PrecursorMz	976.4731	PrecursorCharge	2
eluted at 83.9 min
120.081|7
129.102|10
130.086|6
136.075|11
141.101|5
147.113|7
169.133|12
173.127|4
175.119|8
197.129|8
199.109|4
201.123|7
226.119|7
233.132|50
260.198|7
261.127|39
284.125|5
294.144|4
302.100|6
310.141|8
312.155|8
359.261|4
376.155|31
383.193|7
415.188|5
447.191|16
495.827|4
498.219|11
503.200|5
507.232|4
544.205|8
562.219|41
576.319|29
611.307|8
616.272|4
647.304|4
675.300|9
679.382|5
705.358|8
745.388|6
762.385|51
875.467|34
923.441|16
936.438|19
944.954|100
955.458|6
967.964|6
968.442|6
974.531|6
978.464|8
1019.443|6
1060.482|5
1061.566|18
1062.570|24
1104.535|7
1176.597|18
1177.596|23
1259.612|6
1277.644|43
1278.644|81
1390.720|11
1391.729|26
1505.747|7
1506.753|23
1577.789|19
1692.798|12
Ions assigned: {"y1 +K": 147.113, "y2 +I": 260.198, "y3 +V": 359.261, "y5 +GC[Carbamidomethyl]": 576.319, "y6 +E": 705.358, "y7 +G": 762.385, "y8 +I": 875.467, "y9 +V": 974.531, "y10 +S": 1061.566, "y11 +D": 1176.597, "y12 +T": 1277.644, "y13 +I": 1390.720, "y14 +D": 1505.747, "b2 +M[Oxidation]L": 261.127, "b3 +D": 376.155, "b4 +A": 447.191, "b5 +D": 562.219, "b6 +I": 675.300, "y1-H2O": 129.102, "y1-NH3": 130.086, "b2-CH4SO": 197.129, "b3-CH4SO": 312.155, "b4-CH4SO": 383.193, "b5-CH4SO": 498.219, "b5-H2O": 544.205, "b6-CH4SO": 611.307, "a2": 233.132, "a6": 647.304, "p-NH3²⁺": 967.964, "int. DAD": 302.100, "y11 isotope": 1177.596}
Candidate: M[Oxidation]LDADITDSVIGEGC[Carbamidomethyl]VIK (0.99)
Mods: oxidation on M1 and carbamidomethylation on C15
Molecular formula: C81H138N20O31S2
Precursor error: +2.0 ppm
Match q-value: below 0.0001
Observed mass: 1950.932 Da
Order taken from the database: M1-L2, G14-C15

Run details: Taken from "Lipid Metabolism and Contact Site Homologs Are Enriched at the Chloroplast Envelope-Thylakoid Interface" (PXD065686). The sample was sourced from Lathyrus oleraceus. The peptides result from digestion with trypsin. The mass spectrometer used for acquisition was Orbitrap Eclipse.